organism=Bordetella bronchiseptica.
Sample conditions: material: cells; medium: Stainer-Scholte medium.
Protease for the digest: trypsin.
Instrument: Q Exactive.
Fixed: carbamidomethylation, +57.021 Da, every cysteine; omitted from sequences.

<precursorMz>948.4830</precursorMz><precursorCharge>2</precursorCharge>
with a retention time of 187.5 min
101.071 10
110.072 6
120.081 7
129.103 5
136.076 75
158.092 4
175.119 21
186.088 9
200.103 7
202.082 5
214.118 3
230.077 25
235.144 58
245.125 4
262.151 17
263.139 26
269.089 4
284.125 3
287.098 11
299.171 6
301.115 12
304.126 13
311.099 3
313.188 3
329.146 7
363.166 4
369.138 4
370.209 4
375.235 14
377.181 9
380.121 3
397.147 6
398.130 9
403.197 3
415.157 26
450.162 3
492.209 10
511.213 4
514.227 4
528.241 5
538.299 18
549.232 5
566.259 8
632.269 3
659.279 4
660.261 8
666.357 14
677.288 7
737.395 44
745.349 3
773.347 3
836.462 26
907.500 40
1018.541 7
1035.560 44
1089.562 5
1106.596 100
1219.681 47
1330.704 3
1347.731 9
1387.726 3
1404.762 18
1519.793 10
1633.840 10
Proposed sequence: YVNDGQIAQAVAQYLSR
Confidence: 99%
PTMs: none
Calculated monoisotopic mass: 1894.9537 Da
Mass error: -1.2 ppm
Explained intensity: 89%
Bonds covered: 15 of 16
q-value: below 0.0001
Taxon: Bordetella bronchiseptica
Order taken from the database: Y1-V2
Labelled peaks: 101.07 immonium Q, 136.08 immonium Y, 158.09 y1-NH3, 175.12 y1, 186.09 int. GQ, 200.10 int. AQ, 202.08 int. ND-CO, 214.12 int. VN, 230.08 int. ND, 235.14 a2, 262.15 y2, 263.14 b2, 287.10 int. NDG, 299.17 int. GQI, 301.12 int. DGQ, 313.19 int. QIA, 329.15 int. VND, 363.17 int. AQY, 370.21 int. GQIA, 375.24 y3, 377.18 b3, 415.16 int. NDGQ, 492.21 b4, 538.30 y4, 549.23 b5, 659.28 b6-H2O, 660.26 b6-NH3, 666.36 y5, 677.29 b6, 737.40 y6, 773.35 b7-NH3, 836.46 y7, 907.50 y8, 1018.54 y9-NH3, 1035.56 y9, 1089.56 y10-NH3, 1106.60 y10, 1219.68 y11, 1330.70 y12-NH3, 1347.73 y12, 1387.73 y13-NH3, 1404.76 y13, 1519.79 y14, 1633.84 y15